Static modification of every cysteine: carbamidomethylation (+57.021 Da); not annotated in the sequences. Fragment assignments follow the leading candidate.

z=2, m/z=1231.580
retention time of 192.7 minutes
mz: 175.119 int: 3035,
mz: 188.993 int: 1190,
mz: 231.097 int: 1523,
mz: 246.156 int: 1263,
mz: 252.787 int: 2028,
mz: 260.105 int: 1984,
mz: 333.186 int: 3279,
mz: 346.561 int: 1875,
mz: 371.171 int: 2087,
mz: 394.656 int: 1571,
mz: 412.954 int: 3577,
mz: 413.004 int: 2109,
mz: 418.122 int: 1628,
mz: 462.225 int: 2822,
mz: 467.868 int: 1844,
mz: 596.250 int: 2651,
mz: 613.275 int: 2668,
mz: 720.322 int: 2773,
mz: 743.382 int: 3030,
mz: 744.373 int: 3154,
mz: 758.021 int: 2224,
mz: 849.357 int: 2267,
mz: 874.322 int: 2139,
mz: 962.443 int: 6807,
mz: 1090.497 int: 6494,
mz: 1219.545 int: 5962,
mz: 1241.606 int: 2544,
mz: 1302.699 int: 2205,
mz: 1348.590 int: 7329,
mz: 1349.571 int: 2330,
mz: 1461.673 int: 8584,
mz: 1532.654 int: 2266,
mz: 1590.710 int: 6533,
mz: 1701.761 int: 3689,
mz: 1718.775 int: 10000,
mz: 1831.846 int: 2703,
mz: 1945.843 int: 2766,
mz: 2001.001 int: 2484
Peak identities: 1718.775 [y14] | 1461.673 [y12] | 1348.590 [y11] | 962.443 [y8] | 1590.710 [y13] | 1090.497 [y9] | 1219.545 [y10] | 1701.761 [y14-NH3] | 333.186 [y3] | 175.119 [y1] | 743.382 [b6] | 462.225 [y4] | 720.322 [y6] | 1831.846 [y15] | 613.275 [b5-NH3] | 849.357 [y7] | 371.171 [b3-NH3] | 260.105 [MQ internal] | 246.156 [y2]
First choice: KMQQNIQELEEQLEEEESAR via the M+1 peak, probable, 90%
Modified residues: none | Formula: C100H165N29O41S | Explained intensity: 66% | Backbone bonds with an ion: 14 of 19 | Source protein: Myosin-9 (MYH9, P35579) | Position in protein: 940-959 | Protein's organism: Homo sapiens | Precursor neutral mass: 2461.145 Da (M+1 peak) | Stretches of unproven order: K1-N5

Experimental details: The sample is from Homo sapiens. Conditions of this sample: material: eutopic endometrial stromal cells; clinical group: control (no endometriosis); method: SILAC spike-in standard, Q Exactive LC-MS/MS. Proteolytic enzyme: trypsin. Fragmentation = HCD.